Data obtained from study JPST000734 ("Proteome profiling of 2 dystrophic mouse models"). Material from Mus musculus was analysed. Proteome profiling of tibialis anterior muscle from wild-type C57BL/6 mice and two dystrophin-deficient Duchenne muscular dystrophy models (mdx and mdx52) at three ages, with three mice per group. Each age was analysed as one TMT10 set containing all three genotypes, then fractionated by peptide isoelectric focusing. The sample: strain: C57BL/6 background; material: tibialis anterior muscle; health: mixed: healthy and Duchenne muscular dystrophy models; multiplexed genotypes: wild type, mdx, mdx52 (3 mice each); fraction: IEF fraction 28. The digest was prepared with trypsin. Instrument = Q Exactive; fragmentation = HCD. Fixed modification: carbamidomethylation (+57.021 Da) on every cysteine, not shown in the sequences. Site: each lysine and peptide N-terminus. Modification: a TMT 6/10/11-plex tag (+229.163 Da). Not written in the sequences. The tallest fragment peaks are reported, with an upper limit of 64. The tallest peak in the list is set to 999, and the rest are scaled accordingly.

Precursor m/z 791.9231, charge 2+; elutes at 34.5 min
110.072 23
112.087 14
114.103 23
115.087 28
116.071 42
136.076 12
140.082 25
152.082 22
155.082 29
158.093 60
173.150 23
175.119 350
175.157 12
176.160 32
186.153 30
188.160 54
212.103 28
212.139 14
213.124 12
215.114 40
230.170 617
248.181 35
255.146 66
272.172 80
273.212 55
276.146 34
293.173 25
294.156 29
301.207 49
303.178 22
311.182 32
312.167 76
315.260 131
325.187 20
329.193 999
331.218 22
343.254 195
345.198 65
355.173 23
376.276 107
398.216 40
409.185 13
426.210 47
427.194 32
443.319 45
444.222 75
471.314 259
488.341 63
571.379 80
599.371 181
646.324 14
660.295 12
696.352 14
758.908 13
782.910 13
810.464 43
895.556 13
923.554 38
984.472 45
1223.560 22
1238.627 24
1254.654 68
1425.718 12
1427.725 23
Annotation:
- y1 +R, 175.119
- y2 +P, 272.172
- y3 +G, 329.193
- y4 +N(+0.98), 444.222
- y6 +SE, 660.295
- y9 +PNL, 984.472
- b1 +L, 343.254
- b2 +Q, 471.314
- b3 +Q, 599.371
- b5 +PN, 810.464
- b6 +L, 923.554
- b9 +SEN(+0.98), 1254.654
- y1-NH3, 158.093
- y2-NH3, 255.146
- y3-H2O, 311.182
- y3-NH3, 312.167
- y4-H2O, 426.210
- y4-NH3, 427.194
- y11-NH3, 1223.560
- a1, 315.260
- a2, 443.319
- a3, 571.379
- a6, 895.556
- internal-GP, 155.082
- internal-PN, 212.103
- internal-PNL, 325.187
- imm. R-NH3, 112.087
- tag ion, 230.170
Putative peptide: LQQPNLSEN(+0.98)GPR (0.99)
Theoretical neutral mass: 1581.8314 Da
Error: +0.2 ppm
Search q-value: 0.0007
Protein's organism: Mus musculus
Order not fixed by the main ion series: P4-N5, S7-E8